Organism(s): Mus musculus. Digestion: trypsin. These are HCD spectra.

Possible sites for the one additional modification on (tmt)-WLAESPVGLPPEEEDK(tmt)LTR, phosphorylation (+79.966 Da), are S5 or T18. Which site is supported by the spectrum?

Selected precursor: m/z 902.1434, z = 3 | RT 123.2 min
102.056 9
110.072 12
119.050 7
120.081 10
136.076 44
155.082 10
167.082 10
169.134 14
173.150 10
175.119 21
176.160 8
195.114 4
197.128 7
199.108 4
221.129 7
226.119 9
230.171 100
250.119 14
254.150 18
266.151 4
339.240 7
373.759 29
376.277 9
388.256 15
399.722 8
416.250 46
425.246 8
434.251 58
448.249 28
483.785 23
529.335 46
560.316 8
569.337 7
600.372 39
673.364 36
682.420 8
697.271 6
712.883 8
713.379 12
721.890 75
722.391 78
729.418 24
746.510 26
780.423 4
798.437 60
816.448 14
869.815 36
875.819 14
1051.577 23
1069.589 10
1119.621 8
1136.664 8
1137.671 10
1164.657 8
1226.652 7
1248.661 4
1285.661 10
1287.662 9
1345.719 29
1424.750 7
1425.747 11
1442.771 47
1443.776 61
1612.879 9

The peptide is (tmt)-WLAES(ph)PVGLPPEEEDK(tmt)LTR; the site is S5. Ion evidence (y9^2 at 673.364, y10^2 at 721.890 and y10 at 1442.771) fits S5, not T18.

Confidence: near certain
Assignments: 230.171: whole tag | 722.391: y10^2+i | 721.890: y10^2 | 1443.776: y10+i | 798.437: b5-98 | 1442.771: y10 | 416.250: b1 | 529.335: b2 | 600.372: b3 | 673.364: y9^2 | 1345.719: y9 | 373.759: y4^2 | 746.510: y4 | 729.418: b4 | 1051.577: b8-98 | 175.119: y1 | 254.150: int. PVG | 388.256: a1 | 169.134: int. PV-28 | 713.379: y10-17^2 | 1425.747: y10-17 | 1612.879: y12 | 102.056: imm. E | 560.316: y7^2 | 712.883: y10-18^2 | 1164.657: b9-98 | 1119.621: y7 | 1424.750: y10-18 | 197.128: int. PV | 697.271: int. PPEEED | 1248.661: y8 | 195.114: int. PP